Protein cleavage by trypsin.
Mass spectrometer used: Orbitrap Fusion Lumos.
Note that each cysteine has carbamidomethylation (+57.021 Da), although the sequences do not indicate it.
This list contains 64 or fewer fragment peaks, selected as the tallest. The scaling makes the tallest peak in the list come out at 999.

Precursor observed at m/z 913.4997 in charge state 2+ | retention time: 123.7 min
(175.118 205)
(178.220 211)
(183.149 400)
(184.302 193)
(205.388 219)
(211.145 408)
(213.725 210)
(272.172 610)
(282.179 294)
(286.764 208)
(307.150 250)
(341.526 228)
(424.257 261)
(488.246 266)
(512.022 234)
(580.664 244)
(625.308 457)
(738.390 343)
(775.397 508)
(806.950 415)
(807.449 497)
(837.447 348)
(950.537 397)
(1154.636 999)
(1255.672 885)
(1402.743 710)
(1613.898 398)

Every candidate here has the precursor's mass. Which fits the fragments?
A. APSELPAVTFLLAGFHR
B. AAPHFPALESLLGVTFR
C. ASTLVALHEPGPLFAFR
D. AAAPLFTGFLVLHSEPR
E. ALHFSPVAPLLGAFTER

D fits best. Tally of matched b and y ions: 1 for A, 1 for B, 2 for C, 12 for D and 1 for E.

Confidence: high
Marked peaks:
1154.636 y10
1255.672 y11
1402.743 y12
272.172 y2
807.449 y14^2+ M+1
625.308 y5
806.950 y14^2+
211.145 int(PL)
183.149 int(PL-28)
950.537 y8
837.447 y7
738.390 y6
282.179 int(APL)
488.246 y4
424.257 b5
175.118 y1